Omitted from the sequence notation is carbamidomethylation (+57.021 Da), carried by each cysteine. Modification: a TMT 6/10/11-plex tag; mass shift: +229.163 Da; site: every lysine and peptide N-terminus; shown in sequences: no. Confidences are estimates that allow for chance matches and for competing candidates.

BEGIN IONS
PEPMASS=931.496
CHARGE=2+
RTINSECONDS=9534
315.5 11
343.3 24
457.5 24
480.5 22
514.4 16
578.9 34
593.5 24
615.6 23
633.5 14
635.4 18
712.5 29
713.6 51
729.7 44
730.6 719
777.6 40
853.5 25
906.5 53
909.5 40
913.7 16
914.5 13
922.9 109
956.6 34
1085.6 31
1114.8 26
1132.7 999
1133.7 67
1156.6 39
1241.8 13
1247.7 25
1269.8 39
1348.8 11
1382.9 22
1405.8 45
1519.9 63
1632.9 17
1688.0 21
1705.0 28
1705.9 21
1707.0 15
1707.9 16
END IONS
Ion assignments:
y4 480.5
y5 593.5
y7 777.6
y8 906.5
y10 1132.7
y11 1247.7
y13 1405.8
y14 1519.9
b1 343.3
b2 457.5
b3 514.4
b4 615.6
b5 730.6
b7 956.6
b8 1085.6
b9 1156.6
b10 1269.8
b11 1382.9
b14 1688.0
y10-18 1114.8
b5-18 712.5
b5-17 713.6
parent-18^2+ 922.9
y10 isotope 1133.7
Best match: LNGTDPEEAILSAFR
How sure: very strong, 99%
Alternatives: none in contention
Chemical formula: C79[13C]4H133N20[15N]O27 | Matched intensity: 88% | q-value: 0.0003 | From protein: Myosin regulatory light chain 2, atrial isoform (Myl7, Q9QVP4) | Position in protein: 98-112 | Taxon: Mus musculus | Stretches of unproven order: P6-E7, S12-F14

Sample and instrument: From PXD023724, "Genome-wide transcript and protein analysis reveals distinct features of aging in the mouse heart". This sample is of Mus musculus origin. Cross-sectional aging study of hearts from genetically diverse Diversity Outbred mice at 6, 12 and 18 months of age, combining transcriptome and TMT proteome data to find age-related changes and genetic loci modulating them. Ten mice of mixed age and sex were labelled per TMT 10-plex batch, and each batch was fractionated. Whole hearts lysed in SDS buffer, reduced/alkylated, methanol/chloroform precipitated, Lys-C/trypsin digested, TMT 10-plex labelled, basic reversed-phase fractionated into 24 fractions, LC-MS/MS on Orbitrap Fusion. Conditions of this sample: strain: Diversity Outbred; material: heart; mixed in run: 10 mice of ages 6, 12 and 18 months, both sexes. The sample was digested using trypsin. Instrument = Orbitrap Fusion; fragmentation = CID. MS2 resolution: low (0.5 m/z tolerance).